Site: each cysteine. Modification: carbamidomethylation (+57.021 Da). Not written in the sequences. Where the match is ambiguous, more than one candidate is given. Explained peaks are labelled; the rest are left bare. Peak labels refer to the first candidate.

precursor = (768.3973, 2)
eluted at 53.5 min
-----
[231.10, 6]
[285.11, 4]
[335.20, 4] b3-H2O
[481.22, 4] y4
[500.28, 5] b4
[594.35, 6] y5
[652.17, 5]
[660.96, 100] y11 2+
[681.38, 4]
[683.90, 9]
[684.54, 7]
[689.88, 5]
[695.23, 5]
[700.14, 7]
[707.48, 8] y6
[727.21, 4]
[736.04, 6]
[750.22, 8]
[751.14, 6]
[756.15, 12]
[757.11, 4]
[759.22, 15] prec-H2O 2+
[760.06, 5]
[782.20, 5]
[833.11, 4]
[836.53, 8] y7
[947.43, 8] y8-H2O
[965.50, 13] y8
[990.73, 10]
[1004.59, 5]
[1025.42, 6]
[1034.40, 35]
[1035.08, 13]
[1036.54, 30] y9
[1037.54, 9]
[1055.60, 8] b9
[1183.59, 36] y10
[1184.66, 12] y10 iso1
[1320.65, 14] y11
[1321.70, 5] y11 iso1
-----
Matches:
1. SKHFAEELLNGYK (confidence 0.99)
Mods: none; Matched intensity: 60%; Cleavages seen: 8 of 12; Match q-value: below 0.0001; From protein: Putative universal stress protein SAV1710 (SAV1710, Q99TF3); Residues: 60-72; Stretches of unproven order: S1-K2, N10-K13

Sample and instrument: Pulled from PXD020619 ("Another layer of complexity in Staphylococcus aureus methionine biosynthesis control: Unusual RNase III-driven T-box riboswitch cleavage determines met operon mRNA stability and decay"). The sample was obtained from Staphylococcus aureus subsp. aureus str. Newman. Sample conditions: strain: Newman; material: cells; medium: chemically defined medium without methionine; treatment: methionine addition after methionine deprivation; dose: 10 mM methionine; time: 60 min after methionine addition; method: Orbitrap Elite, label-free. Digestion was done with trypsin. The fragmentation method was CID. Fragment m/z values are accurate only to about 0.5.